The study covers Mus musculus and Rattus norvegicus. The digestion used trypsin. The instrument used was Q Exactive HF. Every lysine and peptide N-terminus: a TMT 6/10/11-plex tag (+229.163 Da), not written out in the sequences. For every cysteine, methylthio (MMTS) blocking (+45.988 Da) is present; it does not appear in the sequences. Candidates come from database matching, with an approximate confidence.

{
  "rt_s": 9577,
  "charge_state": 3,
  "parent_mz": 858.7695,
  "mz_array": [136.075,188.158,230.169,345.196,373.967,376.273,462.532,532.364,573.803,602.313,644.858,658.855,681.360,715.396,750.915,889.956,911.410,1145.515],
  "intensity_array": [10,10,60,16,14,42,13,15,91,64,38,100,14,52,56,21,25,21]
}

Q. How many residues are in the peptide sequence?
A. Residue count: 17.

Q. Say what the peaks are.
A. {"136.075": "Imm-Y", "230.169": "whole tag", "345.196": "b_1", "376.273": "y_1", "532.364": "y_3", "573.803": "b_6 2+", "602.313": "b_7 2+", "658.855": "b_8 2+", "681.360": "y_4", "715.396": "b_9 2+", "750.915": "b_10 2+", "889.956": "b_12 2+", "911.410": "y_6", "1145.515": "y_8"}

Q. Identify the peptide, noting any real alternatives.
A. {"DKEAEDGIIAYDDCGVK": "99%"}